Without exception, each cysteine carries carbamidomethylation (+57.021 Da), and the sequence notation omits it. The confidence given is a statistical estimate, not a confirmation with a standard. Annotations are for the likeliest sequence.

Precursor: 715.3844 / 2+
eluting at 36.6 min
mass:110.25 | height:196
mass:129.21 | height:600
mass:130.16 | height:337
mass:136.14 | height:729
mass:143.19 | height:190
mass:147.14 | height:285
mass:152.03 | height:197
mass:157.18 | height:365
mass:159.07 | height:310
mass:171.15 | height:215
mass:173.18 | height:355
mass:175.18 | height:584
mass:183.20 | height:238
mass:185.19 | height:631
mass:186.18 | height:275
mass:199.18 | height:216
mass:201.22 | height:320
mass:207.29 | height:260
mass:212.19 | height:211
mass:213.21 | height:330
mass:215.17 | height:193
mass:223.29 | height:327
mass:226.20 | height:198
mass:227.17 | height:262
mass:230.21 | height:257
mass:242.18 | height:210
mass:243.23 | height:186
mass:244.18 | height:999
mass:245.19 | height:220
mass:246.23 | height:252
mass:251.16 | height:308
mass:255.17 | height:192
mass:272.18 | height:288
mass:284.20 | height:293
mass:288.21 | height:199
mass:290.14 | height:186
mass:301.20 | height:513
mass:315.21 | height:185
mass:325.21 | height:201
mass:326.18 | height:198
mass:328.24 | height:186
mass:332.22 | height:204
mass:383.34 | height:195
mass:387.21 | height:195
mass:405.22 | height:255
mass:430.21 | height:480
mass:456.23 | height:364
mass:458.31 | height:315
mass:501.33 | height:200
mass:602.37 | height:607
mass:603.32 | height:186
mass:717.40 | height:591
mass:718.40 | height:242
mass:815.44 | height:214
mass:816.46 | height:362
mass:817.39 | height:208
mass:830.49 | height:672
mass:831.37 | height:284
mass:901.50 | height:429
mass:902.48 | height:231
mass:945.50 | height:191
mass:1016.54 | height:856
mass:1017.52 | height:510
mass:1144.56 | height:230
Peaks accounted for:
a2 157.18
y1 175.18
b2 185.19
y2 288.21
a4 315.21
b4-H2O 325.21
y4 430.21
y5 501.33
y6 602.37
y6 isotope 603.32
y7 717.40
y7 isotope 718.40
y8 830.49
y8 isotope 831.37
y9 901.50
y9 isotope 902.48
y10 1016.54
y10 isotope 1017.52
y12 1144.56
Suggested sequence: LATGAN[Deamidated]ALDTAAAIR
Est. probability: 98%
Modified residues: deamidation on N6
Mass error: -2.1 ppm
Cleavages seen: 11 of 14
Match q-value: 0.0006

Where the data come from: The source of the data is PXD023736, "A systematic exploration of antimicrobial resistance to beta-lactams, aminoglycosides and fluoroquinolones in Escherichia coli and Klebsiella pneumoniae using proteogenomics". Origin (species): Escherichia coli. Recorded for this sample: material: cell pellet; medium: Mueller-Hinton II broth; time: overnight culture. Proteins were digested with trypsin. Which instrument and fragmentation? Orbitrap Fusion Lumos and HCD. Fragment m/z values are accurate only to about 0.5.